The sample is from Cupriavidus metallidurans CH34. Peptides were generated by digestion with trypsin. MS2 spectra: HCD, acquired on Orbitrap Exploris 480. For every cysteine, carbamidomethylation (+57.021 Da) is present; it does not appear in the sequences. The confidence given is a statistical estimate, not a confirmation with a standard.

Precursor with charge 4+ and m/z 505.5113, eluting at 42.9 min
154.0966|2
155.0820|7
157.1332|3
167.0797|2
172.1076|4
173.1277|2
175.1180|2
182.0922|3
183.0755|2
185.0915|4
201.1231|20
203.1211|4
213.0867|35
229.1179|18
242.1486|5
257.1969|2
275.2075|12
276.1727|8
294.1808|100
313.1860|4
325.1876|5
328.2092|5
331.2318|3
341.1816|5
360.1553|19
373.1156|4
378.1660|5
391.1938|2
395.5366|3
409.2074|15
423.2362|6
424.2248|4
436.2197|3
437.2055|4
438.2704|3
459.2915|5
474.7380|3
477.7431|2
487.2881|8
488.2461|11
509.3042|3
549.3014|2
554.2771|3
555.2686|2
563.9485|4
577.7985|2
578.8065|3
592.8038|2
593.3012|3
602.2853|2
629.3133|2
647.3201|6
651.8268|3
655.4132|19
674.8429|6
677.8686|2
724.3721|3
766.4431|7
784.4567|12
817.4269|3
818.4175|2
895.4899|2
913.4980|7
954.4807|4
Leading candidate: QALQMVGHTVHAVCPDKK
ID confidence: secure, 99%
Formula: C86H143N27O25S2
Precursor error: -1.4 ppm
Intensity explained: 25%
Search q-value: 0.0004
Protein: Intracellular protease/amidase/DJ-1/PfpI family (Rmet_0310, Q1LRN0)
Protein positions: 40-57
Neutral mass: 2018.016 Da
Cleavage: one end was not made by the enzyme
Order not shown by the fragments: Q1-L3, Q4-M5, G7-H8, T9-V10, A12-V13, P15-D16
Matched peaks: y7(2+) = 409.2074, y2 = 275.2075, y4 = 487.2881, y5 = 647.3201, b4-H2O = 423.2362, y12(2+) = 674.8429, internal-PDK = 341.1816, a2 = 172.1076, y8 = 954.4807, b4-NH3 = 424.2248, internal-CPD = 373.1156, b3 = 313.1860, b11-NH3(2+) = 593.3012, b5-H2O = 554.2771, y7 = 817.4269, y13(2+) = 724.3721, b2-H2O = 182.0922, b9-H2O(2+) = 474.7380, b2-NH3 = 183.0755, b11-H2O(2+) = 592.8038, y10(2+) = 577.7985, y8(2+) = 477.7431, b13-H2O(2+) = 677.8686, b5-NH3 = 555.2686, y5-H2O = 629.3133, y2-H2O = 257.1969